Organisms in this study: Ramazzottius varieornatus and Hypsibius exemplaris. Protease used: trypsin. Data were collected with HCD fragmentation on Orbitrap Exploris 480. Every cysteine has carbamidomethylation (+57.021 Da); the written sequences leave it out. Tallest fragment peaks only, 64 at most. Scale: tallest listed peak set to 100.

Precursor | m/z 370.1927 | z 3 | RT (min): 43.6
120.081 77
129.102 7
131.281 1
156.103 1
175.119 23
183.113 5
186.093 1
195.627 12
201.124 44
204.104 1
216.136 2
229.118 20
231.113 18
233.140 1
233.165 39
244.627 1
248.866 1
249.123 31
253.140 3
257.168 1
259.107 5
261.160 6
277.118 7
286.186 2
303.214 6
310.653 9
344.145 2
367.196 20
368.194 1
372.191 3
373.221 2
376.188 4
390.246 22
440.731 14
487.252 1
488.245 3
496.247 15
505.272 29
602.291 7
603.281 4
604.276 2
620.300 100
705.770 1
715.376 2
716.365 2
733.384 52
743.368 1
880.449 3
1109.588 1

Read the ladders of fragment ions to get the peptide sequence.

With a charge of 3+, the precursor at m/z 370.1927 amounts to 1107.556 Da as a neutral molecule.

y series | from C-terminus | start H2O + H+ (19.018):
y1 175.119: +156.101 = R
y2 303.214: +128.095 = K
y3 390.246: +87.032 = S
y4 505.272: +115.026 = D
y5 620.300: +115.028 = D
y6 733.384: +113.084 = L/I
y7 880.449: +147.065 = F
Whole peptide (MH+) minus the last y ion: 228.11 = possibly D + L/I, or E + V

b series | from N-terminus | start H+ (1.007):
b2 229.118: +228.111 = possibly D + L/I, or E + V, or M + P
b3 376.188: +147.070 = F

Partial sequence: [gap 228.111]FLDDSKR. Each L may be isoleucine.

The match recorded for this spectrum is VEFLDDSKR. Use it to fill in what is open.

Gap 228.111 -> VE (228.111)
Its calculated mass is 1107.556 Da, and the precursor gives 1107.556.

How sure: very high, 99%
Marked peaks: y5 620.300, immonium F 120.081, y6 733.384, a2 201.124, internal FL-CO 233.165, internal EF-CO 249.123, y4 505.272, y1 175.119, y3 390.246, b2 229.118, y6(2+) 367.196, y8-H2O(2+) 496.247, y7(2+) 440.731, y3(2+) 195.627, y5(2+) 310.653, internal EF 277.118, y5-H2O 602.291, internal FL 261.160, y2 303.214, internal EF-H2O 259.107, b3 376.188, y4(2+) 253.140, y7 880.449, y4-NH3 488.245, internal SK 216.136, y6-NH3 716.365, internal LDD 344.145, y3-NH3 373.221, y2-NH3 286.186, y6-H2O 715.376, y4-NH3(2+) 244.627